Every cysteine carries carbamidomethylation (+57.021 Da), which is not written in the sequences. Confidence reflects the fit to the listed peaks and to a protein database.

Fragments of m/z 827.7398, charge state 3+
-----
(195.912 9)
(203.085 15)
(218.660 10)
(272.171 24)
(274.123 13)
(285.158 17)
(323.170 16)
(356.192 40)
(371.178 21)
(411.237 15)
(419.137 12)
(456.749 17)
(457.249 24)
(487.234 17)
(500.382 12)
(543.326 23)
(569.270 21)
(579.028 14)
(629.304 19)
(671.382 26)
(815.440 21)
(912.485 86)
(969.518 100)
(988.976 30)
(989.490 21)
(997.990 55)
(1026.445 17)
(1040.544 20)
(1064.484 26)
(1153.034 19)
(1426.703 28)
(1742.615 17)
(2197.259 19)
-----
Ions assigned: 272.17: y2 +PR, 543.33: y5 +GTL, 671.38: y7 +GA, 815.44: y9 +GS, 912.49: y10 +P, 456.75: y10(2+), 969.52: y11 +G, 1040.54: y12 +A, 1426.70: y18, 997.99: y25(2+), 203.09: b2 +MA, 274.12: b3 +A, 487.23: b6 +AAA, 988.98: y25-H2O(2+), 989.49: y25-NH3(2+), 285.16: int. AAAA
First choice: MAAAAAPGSGNGVGGGGGTAGPGSGAGTLPR
Estimated confidence: 0.90
Modified residues: none
Chemical formula: C100H165N35O37S
Monoisotopic mass: 2480.1826 Da
Cleavage: one end was not made by the enzyme
Order not fixed by the main ion series: M1-A2, P7-V13, G14-T19, G23-S24, G25-A26, G27-L29, P30-R31

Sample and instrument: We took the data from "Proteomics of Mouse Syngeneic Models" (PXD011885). The sample was obtained from Mus musculus. Recorded for this sample: strain: RENCA; tumor type: renal cancer; extract: membrane-enriched fraction. Enzyme: trypsin. The fragmentation method was HCD, and the measurements were made on Q Exactive.